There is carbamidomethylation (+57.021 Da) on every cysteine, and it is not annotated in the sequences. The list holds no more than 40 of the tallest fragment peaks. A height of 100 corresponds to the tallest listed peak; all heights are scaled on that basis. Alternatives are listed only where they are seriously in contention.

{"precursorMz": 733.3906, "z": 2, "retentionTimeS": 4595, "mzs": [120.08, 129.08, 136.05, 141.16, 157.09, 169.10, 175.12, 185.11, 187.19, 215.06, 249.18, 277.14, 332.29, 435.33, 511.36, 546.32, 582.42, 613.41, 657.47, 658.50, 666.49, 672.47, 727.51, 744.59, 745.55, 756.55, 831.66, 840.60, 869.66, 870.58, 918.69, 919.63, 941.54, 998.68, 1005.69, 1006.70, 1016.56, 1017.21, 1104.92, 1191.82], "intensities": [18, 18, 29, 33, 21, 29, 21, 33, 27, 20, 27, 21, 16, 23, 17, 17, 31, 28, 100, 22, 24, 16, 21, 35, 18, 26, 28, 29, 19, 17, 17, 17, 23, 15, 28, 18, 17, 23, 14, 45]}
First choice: ALEM(+15.99)SSSPLVFLR (near certain)
Molecular formula: C65H108N16O20S
Matched intensity: 28%
Bonds covered: 7 of 12
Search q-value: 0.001
From protein: Uncharacterized protein (TGME49_288040, S8G7X8)
Position in protein: 297-309
Taxon: Toxoplasma gondii
Measured neutral mass: 1464.767 Da
Marked peaks: 120.08 immonium F; 157.09 a2 or y1-H2O; 175.12 y1; 185.11 b2; 435.33 y3; 727.51 y6-NH3; 744.59 y6; 745.55 y6 isotope; 831.66 y7; 918.69 y8; 1005.69 y9; 1006.70 y9 isotope

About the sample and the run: Organism(s): Toxoplasma gondii. Proteolytic enzyme: trypsin. MS instrument: Orbitrap Eclipse. Fragments were measured at unit resolution, so match them within 0.5 m/z.